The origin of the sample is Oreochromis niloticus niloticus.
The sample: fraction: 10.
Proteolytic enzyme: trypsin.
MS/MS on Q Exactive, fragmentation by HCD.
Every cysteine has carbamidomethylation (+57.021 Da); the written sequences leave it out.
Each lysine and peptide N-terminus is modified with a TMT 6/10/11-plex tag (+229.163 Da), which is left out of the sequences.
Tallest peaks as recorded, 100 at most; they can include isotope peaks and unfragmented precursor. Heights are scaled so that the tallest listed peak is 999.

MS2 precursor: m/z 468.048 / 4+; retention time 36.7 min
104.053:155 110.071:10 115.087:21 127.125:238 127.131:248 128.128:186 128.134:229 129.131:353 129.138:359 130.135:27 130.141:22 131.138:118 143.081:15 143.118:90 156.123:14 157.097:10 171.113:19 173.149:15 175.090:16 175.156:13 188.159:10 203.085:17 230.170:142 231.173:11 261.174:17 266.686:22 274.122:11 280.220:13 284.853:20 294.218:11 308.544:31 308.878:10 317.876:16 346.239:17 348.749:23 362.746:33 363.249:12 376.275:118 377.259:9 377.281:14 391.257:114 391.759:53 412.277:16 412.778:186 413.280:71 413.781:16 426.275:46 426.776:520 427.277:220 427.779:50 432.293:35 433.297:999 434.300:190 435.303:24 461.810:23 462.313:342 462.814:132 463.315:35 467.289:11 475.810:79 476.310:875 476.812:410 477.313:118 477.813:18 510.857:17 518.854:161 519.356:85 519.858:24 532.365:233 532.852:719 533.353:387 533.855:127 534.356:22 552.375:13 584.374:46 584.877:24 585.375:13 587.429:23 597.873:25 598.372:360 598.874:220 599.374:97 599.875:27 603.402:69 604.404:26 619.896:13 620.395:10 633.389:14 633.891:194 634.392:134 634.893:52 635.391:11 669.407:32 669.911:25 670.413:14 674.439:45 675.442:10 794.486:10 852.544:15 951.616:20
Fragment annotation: {"376.275": "y1 +K", "433.297": "y2 +G", "532.365": "y3 +V", "266.686": "y3²⁺", "603.402": "y4 +A", "674.439": "y5 +A", "587.429": "b1 +K", "294.218": "b1²⁺", "362.746": "b2²⁺ +H", "391.257": "b3²⁺ +G", "261.174": "b3³⁺", "852.544": "b4 +A", "426.776": "b4²⁺", "284.853": "b4³⁺", "951.616": "b5 +V", "476.310": "b5²⁺", "317.876": "b5³⁺", "532.852": "b6²⁺ +I", "598.372": "b7²⁺ +M", "633.891": "b8²⁺ +A", "669.407": "b9²⁺ +A", "115.087": "int AA-CO", "143.081": "int AA", "143.118": "int AV-CO", "157.097": "int VG", "171.113": "int AV", "175.090": "int MA-CO", "203.085": "int MA", "274.122": "int MAA", "104.053": "Imm-M", "110.071": "Imm-H", "230.170": "tag ion", "127.125": "reporter", "127.131": "reporter", "128.128": "reporter", "128.134": "reporter", "129.131": "reporter", "129.138": "reporter", "130.135": "reporter", "130.141": "reporter", "131.138": "reporter", "231.173": "tag ion+i", "363.249": "b2²⁺+i", "377.281": "y1+i", "391.759": "b3²⁺+i", "427.277": "b4²⁺+i", "427.779": "b4²⁺+2i", "434.300": "y2+i", "435.303": "y2+2i", "476.812": "b5²⁺+i", "477.313": "b5²⁺+2i", "477.813": "b5²⁺+3i", "533.353": "b6²⁺+i", "533.855": "b6²⁺+2i", "534.356": "b6²⁺+3i", "598.874": "b7²⁺+i", "599.374": "b7²⁺+2i", "599.875": "b7²⁺+3i", "604.404": "y4+i", "634.392": "b8²⁺+i", "634.893": "b8²⁺+2i", "635.391": "b8²⁺+3i", "669.911": "b9²⁺+i", "670.413": "b9²⁺+2i", "675.442": "y5+i"}
Sequence: KHGAVIMAAVGK 99%
Modified residues: only the fixed ones | Elemental formula: C76[13C]12H152N19[15N]3O19S | Matched intensity: 85% | Bond coverage: 11 of 11 | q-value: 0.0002 | From protein: Hemoglobin subunit alpha-B (LOC109201896, A0A669CKH1) | Position in protein: 59-70